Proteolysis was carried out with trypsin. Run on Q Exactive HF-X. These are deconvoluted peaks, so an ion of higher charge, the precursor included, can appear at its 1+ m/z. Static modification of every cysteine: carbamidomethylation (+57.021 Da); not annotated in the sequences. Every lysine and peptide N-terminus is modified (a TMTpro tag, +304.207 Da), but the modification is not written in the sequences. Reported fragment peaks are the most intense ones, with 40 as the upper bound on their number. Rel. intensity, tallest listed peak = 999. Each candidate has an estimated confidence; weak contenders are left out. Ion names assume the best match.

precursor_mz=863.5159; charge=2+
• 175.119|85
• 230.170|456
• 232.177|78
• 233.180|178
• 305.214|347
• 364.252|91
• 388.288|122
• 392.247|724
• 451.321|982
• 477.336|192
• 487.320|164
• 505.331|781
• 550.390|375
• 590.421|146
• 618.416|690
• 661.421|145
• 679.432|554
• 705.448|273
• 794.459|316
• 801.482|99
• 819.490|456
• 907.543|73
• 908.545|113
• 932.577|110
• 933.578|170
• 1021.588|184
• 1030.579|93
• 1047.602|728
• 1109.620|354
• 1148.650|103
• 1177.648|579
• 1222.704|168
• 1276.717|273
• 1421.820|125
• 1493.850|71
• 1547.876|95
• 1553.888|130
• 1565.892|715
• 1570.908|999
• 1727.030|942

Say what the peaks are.
  305.21 whole tag
  364.25 a1
  392.25 b1
  451.32 y1
  477.34 a2
  487.32 b2-18
  505.33 b2
  550.39 y2
  590.42 a3
  618.42 b3
  661.42 y3-18
  679.43 y3
  705.45 b4
  794.46 y4
  801.48 b5-18
  819.49 b5
  907.54 y5
  932.58 b6
  1021.59 y6
  1030.58 b7-17
  1047.60 b7

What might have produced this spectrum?
* SLLSNLDEVK (99%)

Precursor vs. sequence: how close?
The theoretical value, m/z 863.5157, yields a relative error of +0.2 ppm.

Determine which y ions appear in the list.
y1, y2, y3, y4, y5 and y6.